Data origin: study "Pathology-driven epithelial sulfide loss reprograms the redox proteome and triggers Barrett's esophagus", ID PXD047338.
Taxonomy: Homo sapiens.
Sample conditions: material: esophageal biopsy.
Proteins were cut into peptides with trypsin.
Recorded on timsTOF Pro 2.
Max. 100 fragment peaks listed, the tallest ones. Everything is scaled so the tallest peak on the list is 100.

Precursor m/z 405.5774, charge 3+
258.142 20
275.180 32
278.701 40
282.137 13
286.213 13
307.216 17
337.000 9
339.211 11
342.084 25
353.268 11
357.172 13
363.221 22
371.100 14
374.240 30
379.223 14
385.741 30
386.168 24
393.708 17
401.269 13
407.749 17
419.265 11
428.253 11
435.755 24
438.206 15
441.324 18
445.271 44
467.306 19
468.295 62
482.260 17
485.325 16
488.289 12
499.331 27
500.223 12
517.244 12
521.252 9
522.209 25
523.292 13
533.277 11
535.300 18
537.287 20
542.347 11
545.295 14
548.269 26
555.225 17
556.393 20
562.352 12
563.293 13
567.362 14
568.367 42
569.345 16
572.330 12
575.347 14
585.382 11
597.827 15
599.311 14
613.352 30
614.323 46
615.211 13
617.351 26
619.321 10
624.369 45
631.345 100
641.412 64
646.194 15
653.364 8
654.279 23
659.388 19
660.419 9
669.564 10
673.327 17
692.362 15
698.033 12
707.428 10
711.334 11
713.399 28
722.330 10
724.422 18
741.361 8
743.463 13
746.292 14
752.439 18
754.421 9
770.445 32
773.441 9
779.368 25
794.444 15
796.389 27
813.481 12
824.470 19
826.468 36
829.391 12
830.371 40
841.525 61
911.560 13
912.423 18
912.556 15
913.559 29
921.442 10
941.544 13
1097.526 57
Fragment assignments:
258.14 y2-17
374.24 y3
428.25 y4-17
445.27 y4
467.31 b4-18
468.30 b4-17
485.33 b4
535.30 y10-17^2+
567.36 b5-17
614.32 y6-17
631.35 y6
641.41 b6
752.44 b7-18
770.45 b7
824.47 b8-17
Candidate: KRLSVGEAVQK
Chance of being right: 95%
Formula: C52H95N17O16; Monoisotopic mass: 1213.7143 Da; Mass error: -3.2 ppm; From protein: Envoplakin (EVPL, Q92817); Protein positions: 1913-1923